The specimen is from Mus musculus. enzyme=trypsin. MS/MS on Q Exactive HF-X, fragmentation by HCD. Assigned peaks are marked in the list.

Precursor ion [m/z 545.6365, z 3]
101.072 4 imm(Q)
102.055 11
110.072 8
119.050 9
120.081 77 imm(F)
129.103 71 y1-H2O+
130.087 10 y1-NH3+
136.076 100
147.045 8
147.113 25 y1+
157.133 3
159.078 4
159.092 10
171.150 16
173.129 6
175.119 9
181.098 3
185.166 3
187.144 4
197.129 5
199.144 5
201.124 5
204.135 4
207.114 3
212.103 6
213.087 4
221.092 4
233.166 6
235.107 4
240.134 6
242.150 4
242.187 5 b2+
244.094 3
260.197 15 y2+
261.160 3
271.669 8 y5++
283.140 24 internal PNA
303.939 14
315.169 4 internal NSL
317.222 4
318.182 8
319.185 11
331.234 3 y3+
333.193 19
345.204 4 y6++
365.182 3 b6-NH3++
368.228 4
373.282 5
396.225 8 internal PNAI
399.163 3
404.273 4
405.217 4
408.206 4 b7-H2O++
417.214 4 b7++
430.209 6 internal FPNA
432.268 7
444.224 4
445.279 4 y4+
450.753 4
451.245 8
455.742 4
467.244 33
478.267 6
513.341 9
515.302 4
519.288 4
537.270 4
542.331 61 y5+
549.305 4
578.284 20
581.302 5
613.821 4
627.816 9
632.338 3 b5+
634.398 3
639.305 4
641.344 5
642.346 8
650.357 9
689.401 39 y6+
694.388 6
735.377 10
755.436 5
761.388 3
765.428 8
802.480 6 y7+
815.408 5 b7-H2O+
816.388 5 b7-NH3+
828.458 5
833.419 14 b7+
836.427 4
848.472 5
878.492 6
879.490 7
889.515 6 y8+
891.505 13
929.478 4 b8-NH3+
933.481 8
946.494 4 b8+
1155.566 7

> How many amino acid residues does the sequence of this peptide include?
14 residues in total.

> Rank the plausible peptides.
IKQDFNSLFPNAIK
Reliability: 99%
Next best: none
Probably co-isolated: LRDVTHSTMNVVWEPVLGK (4+), giving y2+ 204.14, y3+ 317.22, y5+ 513.34, y7+ 828.46, b10+ 1155.57